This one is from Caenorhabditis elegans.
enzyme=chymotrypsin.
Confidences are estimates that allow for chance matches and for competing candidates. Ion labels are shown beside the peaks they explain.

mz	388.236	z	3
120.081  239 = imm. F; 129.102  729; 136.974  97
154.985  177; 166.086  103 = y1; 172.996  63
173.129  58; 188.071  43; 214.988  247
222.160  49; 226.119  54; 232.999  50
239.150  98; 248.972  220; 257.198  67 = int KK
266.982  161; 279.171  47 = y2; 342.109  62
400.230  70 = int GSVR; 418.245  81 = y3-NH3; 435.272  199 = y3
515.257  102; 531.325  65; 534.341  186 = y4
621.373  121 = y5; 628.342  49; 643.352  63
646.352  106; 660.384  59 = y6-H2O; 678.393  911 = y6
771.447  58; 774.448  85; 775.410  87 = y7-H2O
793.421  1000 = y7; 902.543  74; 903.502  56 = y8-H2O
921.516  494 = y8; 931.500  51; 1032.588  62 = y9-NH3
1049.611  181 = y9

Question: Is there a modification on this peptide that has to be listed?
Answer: Modifications to report: none.

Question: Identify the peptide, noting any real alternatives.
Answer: IKKDGSVRLF, 0.99

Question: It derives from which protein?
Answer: Arylesterase (poml-4, Q2V071), residues 117 to 126; the same sequence is also encoded elsewhere (other genes: 1).

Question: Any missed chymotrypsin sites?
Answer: 1, C-terminal to L9.

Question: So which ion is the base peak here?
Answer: The peak at m/z 793.421 is the ion y7, which here means the last 7 residues (DGSVRLF), charge 1+.

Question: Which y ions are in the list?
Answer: y1, y2, y3, y4, y5, y6, y7, y8 and y9.